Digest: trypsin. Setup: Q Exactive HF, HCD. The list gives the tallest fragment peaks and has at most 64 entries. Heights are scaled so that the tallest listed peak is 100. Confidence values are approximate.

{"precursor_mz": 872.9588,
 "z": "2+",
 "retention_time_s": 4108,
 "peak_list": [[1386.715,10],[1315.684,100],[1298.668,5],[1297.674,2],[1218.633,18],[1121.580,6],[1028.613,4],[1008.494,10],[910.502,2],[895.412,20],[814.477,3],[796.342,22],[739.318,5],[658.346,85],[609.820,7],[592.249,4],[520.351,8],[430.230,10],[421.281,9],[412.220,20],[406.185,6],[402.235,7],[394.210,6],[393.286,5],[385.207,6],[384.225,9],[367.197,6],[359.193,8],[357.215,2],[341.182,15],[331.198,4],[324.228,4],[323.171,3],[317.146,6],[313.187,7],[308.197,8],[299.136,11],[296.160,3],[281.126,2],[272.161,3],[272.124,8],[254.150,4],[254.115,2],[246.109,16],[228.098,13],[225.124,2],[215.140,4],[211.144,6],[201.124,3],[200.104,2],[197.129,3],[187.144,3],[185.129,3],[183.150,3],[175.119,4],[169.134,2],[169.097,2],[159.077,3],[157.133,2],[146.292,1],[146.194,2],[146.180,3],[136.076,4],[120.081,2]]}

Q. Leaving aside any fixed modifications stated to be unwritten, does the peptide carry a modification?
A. Yes, the peptide carries carbamidomethylation on C16.

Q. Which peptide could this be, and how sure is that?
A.
#1 SGTLAPPLIVGFGEAC[Carbamidomethyl]R (99%)

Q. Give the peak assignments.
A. 175.119 -> y1; 406.185 -> y3; 592.249 -> y5; 739.318 -> y6; 796.342 -> y7; 895.412 -> y8; 1008.494 -> y9; 1121.580 -> y10; 1218.633 -> y11; 609.820 -> y11++; 1315.684 -> y12; 658.346 -> y12++; 1386.715 -> y13; 246.109 -> b3; 359.193 -> b4; 430.230 -> b5; 1297.674 -> y12-H2O; 1298.668 -> y12-NH3; 228.098 -> b3-H2O; 341.182 -> b4-H2O; 412.220 -> b5-H2O; 331.198 -> a4; 402.235 -> a5; 157.133 -> internal LA-CO; 159.077 -> internal GT; 169.097 -> internal AP; 183.150 -> internal PL-CO; 185.129 -> internal LA; 187.144 -> internal TL-CO; 197.129 -> internal TL-H2O; 211.144 -> internal PL; 215.140 -> internal TL; 254.150 -> internal GTL-H2O; 272.161 -> internal GTL; 308.197 -> internal PPL; 324.228 -> internal PLI; 421.281 -> internal PPLI; 520.351 -> internal PPLIV; 120.081 -> F immonium

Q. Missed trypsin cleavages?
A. It has none.

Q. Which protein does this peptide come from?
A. cysteine desulfurase (BJF96_g7268, A0A2J8FR85), residues 338 to 354.

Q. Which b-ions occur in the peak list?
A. b3, b4 and b5.

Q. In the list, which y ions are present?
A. y1, y3, y5, y6, y7, y8, y9, y10, y11, y12 and y13.